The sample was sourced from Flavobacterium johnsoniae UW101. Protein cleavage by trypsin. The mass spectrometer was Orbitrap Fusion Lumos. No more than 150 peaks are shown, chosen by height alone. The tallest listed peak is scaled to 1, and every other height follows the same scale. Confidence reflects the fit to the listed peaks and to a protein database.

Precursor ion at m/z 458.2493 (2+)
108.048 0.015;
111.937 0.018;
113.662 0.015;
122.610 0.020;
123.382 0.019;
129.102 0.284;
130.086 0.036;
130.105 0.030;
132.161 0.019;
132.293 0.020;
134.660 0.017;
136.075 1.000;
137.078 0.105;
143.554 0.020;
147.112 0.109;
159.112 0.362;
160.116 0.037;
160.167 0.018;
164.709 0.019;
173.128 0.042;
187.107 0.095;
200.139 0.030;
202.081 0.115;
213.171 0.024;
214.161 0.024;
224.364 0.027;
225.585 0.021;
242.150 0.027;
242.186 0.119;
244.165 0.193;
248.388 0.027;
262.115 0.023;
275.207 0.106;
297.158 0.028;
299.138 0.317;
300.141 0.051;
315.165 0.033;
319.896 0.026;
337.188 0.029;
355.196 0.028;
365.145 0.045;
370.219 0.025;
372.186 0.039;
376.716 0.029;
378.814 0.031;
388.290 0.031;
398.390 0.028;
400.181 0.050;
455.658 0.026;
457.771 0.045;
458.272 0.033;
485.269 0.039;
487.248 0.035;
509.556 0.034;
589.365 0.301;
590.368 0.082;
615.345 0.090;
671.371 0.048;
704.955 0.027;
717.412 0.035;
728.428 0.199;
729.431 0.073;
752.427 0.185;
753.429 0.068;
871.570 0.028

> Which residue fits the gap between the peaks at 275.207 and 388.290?
A gap of 113.083 fits leucine or isoleucine (L/I), residue mass 113.084.

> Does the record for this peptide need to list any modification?
No, there is none to report.

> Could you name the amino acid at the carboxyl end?
Residue: lysine (K).

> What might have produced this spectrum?
YYSNLKK
Probability correct: 0.95

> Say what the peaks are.
147.112 y1 | 275.207 y2 | 388.290 y3 | 589.365 y5 | 752.427 y6 | 376.716 y6(2+) | 129.102 y1-H2O | 130.086 y1-NH3 | 299.138 a2 | 202.081 int. SN | 242.186 int. LK | 315.165 int. SNL | 365.145 int. YSN | 136.075 Imm-Y | 130.105 y1-H2O iso1 | 137.078 Imm-Y iso1 | 300.141 a2 iso1 | 590.368 y5 iso1 | 753.429 y6 iso1
Probably co-isolated: SVLKNEPK (2+, m/z 457.77): 187.107 b2 | 244.165 y2 | 487.248 y4 | 615.345 y5 | 671.371 b6 | 728.428 y6